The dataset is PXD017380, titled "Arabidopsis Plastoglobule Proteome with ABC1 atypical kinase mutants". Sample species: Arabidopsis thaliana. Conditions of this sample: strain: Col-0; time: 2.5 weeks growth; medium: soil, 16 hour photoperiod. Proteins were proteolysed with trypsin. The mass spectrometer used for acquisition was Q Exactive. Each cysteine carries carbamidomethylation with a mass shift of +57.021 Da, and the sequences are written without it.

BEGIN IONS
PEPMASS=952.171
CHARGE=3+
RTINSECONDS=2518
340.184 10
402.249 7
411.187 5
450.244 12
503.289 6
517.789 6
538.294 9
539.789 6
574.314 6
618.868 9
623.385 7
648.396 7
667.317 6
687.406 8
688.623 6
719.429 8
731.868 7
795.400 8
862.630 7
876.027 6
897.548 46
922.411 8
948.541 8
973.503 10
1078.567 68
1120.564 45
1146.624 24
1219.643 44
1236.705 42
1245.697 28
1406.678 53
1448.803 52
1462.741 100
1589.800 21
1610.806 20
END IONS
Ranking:
  VLQGHIALDQAVFPEGTPGFVLDGFAR (probable, 90%)
Modified residues: none
Matched intensity: 37%
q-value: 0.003
Measured neutral mass: 2853.491 Da
Residues the ladder does not order: V1-A7, L8-Q10, P14-T17, P18-D23, G24-R27
Annotated peaks: 450.244 = y4 | 538.294 = b10++ | 539.789 = y10++ | 719.429 = b7 | 731.868 = y14++ | 1078.567 = y10 | 1146.624 = b11 | 1245.697 = b12 | 1462.741 = y14